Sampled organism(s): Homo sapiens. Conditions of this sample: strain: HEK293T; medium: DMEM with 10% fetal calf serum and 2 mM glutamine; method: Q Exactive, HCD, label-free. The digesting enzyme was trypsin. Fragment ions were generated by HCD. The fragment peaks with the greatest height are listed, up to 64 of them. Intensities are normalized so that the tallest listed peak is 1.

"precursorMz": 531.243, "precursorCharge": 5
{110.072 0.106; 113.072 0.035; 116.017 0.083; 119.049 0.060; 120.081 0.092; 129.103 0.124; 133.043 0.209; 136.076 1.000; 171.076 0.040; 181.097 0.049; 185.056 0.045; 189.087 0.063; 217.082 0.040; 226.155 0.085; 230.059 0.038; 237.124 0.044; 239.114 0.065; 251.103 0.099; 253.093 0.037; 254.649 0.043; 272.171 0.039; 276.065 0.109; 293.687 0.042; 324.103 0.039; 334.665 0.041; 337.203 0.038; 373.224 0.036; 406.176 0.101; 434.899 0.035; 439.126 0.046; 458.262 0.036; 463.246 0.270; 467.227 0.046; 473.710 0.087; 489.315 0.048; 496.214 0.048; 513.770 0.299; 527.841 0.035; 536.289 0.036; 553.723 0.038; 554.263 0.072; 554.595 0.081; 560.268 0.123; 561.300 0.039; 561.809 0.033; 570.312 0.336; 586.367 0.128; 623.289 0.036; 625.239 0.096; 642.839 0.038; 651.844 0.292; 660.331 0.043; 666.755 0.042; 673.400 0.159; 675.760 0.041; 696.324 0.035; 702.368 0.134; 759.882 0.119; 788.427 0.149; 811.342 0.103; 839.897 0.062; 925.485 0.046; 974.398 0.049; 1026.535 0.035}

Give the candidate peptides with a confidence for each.
1. PKFYC(+57.02)DYC(+57.02)DTYLTHDSPSVRK, 0.99

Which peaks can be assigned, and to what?
m/z 489.315: y4
m/z 586.367: y5 +P
m/z 293.687: y5^2
m/z 673.400: y6 +S
m/z 337.203: y6^2
m/z 788.427: y7 +D
m/z 925.485: y8 +H
m/z 463.246: y8^2
m/z 1026.535: y9 +T
m/z 513.770: y9^2
m/z 570.312: y10^2 +L
m/z 651.844: y11^2 +Y
m/z 434.899: y11^3
m/z 702.368: y12^2 +T
m/z 759.882: y13^2 +D
m/z 839.897: y14^2 +C(+57.02)
m/z 560.268: y14^3
m/z 226.155: b2 +PK
m/z 373.224: b3 +F
m/z 536.289: b4 +Y
m/z 696.324: b5 +C(+57.02)
m/z 811.342: b6 +D
m/z 406.176: b6^2
m/z 625.239: b9^2 +YC(+57.02)D
m/z 675.760: b10^2 +T
m/z 129.103: y1-H2O
m/z 642.839: y11-H2O^2
m/z 666.755: b10-H2O^2
m/z 527.841: parent-NH3^5
m/z 189.087: internal DT-CO
m/z 217.082: internal DT
m/z 239.114: internal TH
m/z 253.093: internal HD
m/z 276.065: internal C(+57.02)D
m/z 324.103: internal YC(+57.02)
m/z 439.126: internal YC(+57.02)D
m/z 467.227: internal LTHD
m/z 110.072: imm H
m/z 120.081: imm F
m/z 133.043: imm C(cam)
m/z 136.076: imm Y